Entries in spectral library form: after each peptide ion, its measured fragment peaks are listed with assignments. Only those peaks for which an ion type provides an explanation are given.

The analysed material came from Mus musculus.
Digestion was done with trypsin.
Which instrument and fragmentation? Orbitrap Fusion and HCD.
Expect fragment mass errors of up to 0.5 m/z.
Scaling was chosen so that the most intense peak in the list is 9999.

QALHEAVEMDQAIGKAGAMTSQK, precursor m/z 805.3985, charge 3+
799.59 ; intensité 9999 (precursor-H2O+++),
793.54 ; intensité 3627 (y8),
978.54 ; intensité 3381 (y10),
1051.69 ; intensité 2191 (y20++),
983.22 ; intensité 2188 (y19++),
129.13 ; intensité 1724 (y1-H2O),
722.44 ; intensité 1714 (y7),
918.67 ; intensité 1695 (y18++),
979.54 ; intensité 1603 (y10 iso1),
701.49 ; intensité 1348 (y20+++),
653.53 ; intensité 1295 (b12-H2O++),
794.44 ; intensité 1142 (y8 iso1),
1091.65 ; intensité 1043 (y11),
618.11 ; intensité 1029 (b11-H2O++),
861.49 ; intensité 967 (b8-NH3),
1124.56 ; intensité 950 (b10),
833.57 ; intensité 909 (y16++),
882.80 ; intensité 881 (y17++),
546.47 ; intensité 876 (y11++),
1306.62 ; intensité 876 (b12-NH3),
147.16 ; intensité 843 (y1),
489.93 ; intensité 818 (y10++),
646.05 ; intensité 736 (y13++),
433.31 ; intensité 713 (b4-NH3),
200.16 ; intensité 683 (b2),
313.22 ; intensité 661 (b3),
1162.65 ; intensité 610 (y12),
461.33 ; intensité 552 (y9++),
1323.71 ; intensité 530 (b12),
362.21 ; intensité 522 (y3),
463.37 ; intensité 494 (y4),
579.41 ; intensité 459 (b5),
172.12 ; intensité 449 (a2),
581.92 ; intensité 446 (y12++),
1235.63 ; intensité 353 (b11-NH3),
1307.57 ; intensité 346 (b12-NH3 iso1),
1324.62 ; intensité 295 (b12 iso1),
1305.61 ; intensité 283 (b12-H2O),
1290.71 ; intensité 181 (y13),
1252.62 ; intensité 178 (b11),
1405.75 ; intensité 123 (y14),
1436.80 ; intensité 121 (b13)
Certainty: 99%

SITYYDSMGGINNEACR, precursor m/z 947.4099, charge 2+
1151.76 ; intensité 9999 (y11),
175.15 ; intensité 4712 (y1),
478.35 ; intensité 4572 (y4),
1152.68 ; intensité 4393 (y11 iso1),
933.45 ; intensité 3963 (y9),
136.13 ; intensité 3128 (imm. Y),
183.15 ; intensité 3028 (b2-H2O),
1266.50 ; intensité 2371 (y12),
201.16 ; intensité 2045 (b2),
261.10 ; intensité 1623 (y2-NH3),
284.18 ; intensité 1611 (b3-H2O),
802.53 ; intensité 1544 (a7 or y7-NH3),
302.18 ; intensité 1397 (b3),
575.24 ; intensité 1212 (y5-NH3),
611.34 ; intensité 1066 (b5-NH3),
1429.60 ; intensité 792 (y13),
1430.70 ; intensité 616 (y13 iso1)
Certainty: 99%

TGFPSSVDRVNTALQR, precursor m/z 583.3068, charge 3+
722.17 ; intensité 9999 (y13++),
481.83 ; intensité 3593 (y13+++),
673.59 ; intensité 3178 (y12++),
120.22 ; intensité 1499 (imm. F),
630.05 ; intensité 1483 (y11++),
159.04 ; intensité 737 (b2),
306.22 ; intensité 719 (b3),
824.18 ; intensité 695 (y15++),
795.63 ; intensité 657 (y14++),
479.48 ; intensité 649 (y8++),
131.17 ; intensité 627 (a2),
175.14 ; intensité 451 (y1),
537.03 ; intensité 336 (y9++)
Certainty: 99%